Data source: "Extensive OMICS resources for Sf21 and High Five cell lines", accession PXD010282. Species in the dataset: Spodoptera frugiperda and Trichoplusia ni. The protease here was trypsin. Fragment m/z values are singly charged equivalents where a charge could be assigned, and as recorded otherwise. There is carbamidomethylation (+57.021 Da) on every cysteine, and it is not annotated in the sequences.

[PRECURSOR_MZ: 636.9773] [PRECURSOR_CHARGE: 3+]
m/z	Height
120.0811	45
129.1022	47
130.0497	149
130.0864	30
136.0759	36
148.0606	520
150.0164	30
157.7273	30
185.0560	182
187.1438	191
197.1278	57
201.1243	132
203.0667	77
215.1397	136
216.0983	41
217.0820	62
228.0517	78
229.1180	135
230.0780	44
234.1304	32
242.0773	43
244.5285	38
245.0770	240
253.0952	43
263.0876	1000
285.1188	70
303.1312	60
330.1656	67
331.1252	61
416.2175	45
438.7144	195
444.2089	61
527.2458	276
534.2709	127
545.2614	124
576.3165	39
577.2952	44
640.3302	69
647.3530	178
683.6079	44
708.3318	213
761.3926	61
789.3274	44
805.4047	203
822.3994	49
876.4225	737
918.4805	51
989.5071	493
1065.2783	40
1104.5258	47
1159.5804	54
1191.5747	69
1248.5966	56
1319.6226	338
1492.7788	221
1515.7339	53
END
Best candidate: APHDLINDIN[Deamidated]SGALTIDE
P(correct): 99%
Modifications: deamidation on N10
Formula: C81H129N21O32
Error: -0.6 ppm
Bond coverage: 11 of 17
Protein match: Large ribosomal subunit protein uL11 (LOC113505482, A0A7E5WT84)
Position in protein: 147-164
Organism: Trichoplusia ni
Measured neutral mass: 1907.910 Da
Order taken from the database: A1-L5, L14-I16
Peak identities:
148.0606	y1
263.0876	y2
805.4047	y8
534.2709	b5
647.3530	b6
761.3926	b7
876.4225	b8
438.7144	b8 2+
989.5071	b9
1104.5258	b10
1191.5747	b11
1248.5966	b12
1319.6226	b13
130.0497	y1-H2O
245.0770	y2-H2O
1515.7339	b15-H2O
185.0560	int N[Deamidated]S-H2O
187.1438	int LT-CO
197.1278	int LT-H2O
201.1243	int DL-CO
203.0667	int N[Deamidated]S
215.1397	int LT
216.0983	int SGA
229.1180	int DL
230.0780	int ND
253.0952	int HD
330.1656	int TID
331.1252	int N[Deamidated]SGA
576.3165	int PHDLI